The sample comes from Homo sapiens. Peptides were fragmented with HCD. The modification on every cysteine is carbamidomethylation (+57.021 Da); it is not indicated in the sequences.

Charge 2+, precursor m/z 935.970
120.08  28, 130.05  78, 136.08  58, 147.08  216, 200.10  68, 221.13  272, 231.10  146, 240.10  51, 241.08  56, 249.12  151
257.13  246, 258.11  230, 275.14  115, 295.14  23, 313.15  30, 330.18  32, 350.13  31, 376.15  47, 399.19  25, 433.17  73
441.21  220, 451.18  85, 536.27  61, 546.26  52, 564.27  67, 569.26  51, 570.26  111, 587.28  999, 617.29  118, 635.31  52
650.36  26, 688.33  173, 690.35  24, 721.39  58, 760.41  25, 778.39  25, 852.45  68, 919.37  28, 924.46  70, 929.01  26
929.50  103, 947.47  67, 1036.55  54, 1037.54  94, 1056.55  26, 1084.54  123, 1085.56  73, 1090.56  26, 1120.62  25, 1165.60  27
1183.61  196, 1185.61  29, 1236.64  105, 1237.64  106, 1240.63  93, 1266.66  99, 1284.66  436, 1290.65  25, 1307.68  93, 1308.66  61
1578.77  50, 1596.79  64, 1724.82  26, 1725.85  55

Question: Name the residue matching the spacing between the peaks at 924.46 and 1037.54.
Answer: The gap comes to 113.08. The residue that fits is leucine or isoleucine (L/I), residue mass 113.08.

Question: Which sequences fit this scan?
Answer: TFSDLAAQLHVTPGSAQQ (almost certain, 99%)

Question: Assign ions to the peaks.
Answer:
120.08 → immonium F
130.05 → y1-NH3
147.08 → y1
200.10 → internal AQ
221.13 → a2
249.12 → b2
257.13 → y2-H2O
258.11 → y2-NH3
275.14 → y2
313.15 → internal PGSA
350.13 → internal FSD
433.17 → b4-H2O
441.21 → internal PGSAQ
451.18 → b4
536.27 → a5
546.26 → b5-H2O
564.27 → b5
569.26 → y6-H2O
570.26 → y6-NH3
587.28 → y6
617.29 → b6-H2O
635.31 → b6
688.33 → y7
924.46 → y9
1037.54 → y10
1056.55 → a10
1084.54 → b10
1165.60 → y11
1183.61 → b11
1236.64 → y12
1237.64 → y12 M+1
1266.66 → b12-H2O
1284.66 → b12
1290.65 → y13-NH3
1307.68 → y13

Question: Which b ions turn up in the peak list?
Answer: b2, b4, b5, b6, b10, b11 and b12.